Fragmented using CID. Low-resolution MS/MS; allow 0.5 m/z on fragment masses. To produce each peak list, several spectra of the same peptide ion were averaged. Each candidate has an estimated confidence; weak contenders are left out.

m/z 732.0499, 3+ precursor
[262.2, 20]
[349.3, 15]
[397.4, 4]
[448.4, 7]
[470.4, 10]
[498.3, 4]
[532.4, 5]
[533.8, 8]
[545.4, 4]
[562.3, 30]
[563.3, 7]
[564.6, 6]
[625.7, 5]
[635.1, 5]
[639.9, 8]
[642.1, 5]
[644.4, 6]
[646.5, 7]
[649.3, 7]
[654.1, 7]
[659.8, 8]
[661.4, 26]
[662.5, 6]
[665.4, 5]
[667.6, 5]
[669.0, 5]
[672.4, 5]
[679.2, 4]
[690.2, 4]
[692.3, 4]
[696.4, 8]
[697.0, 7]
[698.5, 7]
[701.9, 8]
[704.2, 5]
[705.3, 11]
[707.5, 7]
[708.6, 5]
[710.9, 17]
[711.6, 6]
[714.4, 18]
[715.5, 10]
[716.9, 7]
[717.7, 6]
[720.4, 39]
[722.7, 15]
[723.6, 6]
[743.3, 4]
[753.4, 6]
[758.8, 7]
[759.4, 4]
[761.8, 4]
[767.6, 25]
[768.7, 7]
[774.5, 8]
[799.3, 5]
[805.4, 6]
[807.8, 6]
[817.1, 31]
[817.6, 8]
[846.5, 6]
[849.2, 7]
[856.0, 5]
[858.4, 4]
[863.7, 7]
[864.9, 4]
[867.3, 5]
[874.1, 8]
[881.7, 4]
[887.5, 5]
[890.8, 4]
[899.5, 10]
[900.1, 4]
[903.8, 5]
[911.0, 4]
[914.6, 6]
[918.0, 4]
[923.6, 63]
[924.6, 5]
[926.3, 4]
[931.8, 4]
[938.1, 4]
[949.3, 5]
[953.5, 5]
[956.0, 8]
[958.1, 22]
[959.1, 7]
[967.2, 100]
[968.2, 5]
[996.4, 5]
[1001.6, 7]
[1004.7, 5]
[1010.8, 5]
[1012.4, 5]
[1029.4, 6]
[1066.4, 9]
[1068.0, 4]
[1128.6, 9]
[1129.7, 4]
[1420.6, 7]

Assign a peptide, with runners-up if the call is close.
1. VALLTSSADNGVYELVNVSSR [99%]

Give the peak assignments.
  262.2 y(2)
  349.3 y(3)
  397.4 b(4)
  448.4 y(4)
  470.4 a(5)
  498.3 b(5)
  562.3 y(5)
  563.3 y(5) isotope
  661.4 y(6)
  662.5 y(6) isotope
  669.0 y(12)^2+
  672.4 b(7)
  701.9 b(14)-H2O^2+
  710.9 b(14)^2+
  767.6 b(15)^2+
  774.5 y(7)
  805.4 y(15)^2+
  817.1 b(16)^2+
  858.4 b(9)
  874.1 b(17)^2+
  899.5 y(17)^2+
  923.6 b(18)^2+
  956.0 y(18)^2+
  958.1 b(19)-H2O^2+
  967.2 b(19)^2+
  1066.4 y(9)
  1128.6 b(12)
  1129.7 b(12) isotope

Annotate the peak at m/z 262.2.
That peak, m/z 262.2, is y(2): the last 2 residues (SR), charge 1+.

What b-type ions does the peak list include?
b4, b5, b7, b9, b12, b14, b15, b16, b17, b18 and b19.

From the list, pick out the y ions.
y2, y3, y4, y5, y6, y7, y9, y12, y15, y17 and y18.

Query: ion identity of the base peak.
Peak at m/z 967.2, assigned b(19)^2+: the first 19 residues (VALLTSSADNGVYELVNVS), charge 2+.